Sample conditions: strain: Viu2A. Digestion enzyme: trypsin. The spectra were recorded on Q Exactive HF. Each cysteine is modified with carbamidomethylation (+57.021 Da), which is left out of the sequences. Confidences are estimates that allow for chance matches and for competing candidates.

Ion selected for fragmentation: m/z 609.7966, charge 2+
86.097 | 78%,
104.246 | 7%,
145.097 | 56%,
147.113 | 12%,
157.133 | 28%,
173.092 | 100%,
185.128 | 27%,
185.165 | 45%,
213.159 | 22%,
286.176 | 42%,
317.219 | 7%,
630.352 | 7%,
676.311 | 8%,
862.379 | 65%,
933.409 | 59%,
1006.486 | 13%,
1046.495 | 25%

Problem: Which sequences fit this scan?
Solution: TALAGEDDEAVK (prob. 0.99)

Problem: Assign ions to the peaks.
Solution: b2 = 173.09, L/I immonium = 86.10, y8 = 862.38, y9 = 933.41, a2 = 145.10, b3 = 286.18, AL-CO internal = 157.13, AL internal = 185.13, y10 = 1046.50, y1 = 147.11, y6 = 676.31, y3 = 317.22

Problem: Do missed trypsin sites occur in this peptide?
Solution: No, none.

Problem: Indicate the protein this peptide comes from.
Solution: Chaperone protein DnaK (dnaK_2, A0A4Y4B644, Microbacterium maritypicum), residues 550 to 561 (other genes whose proteins hold it: 1).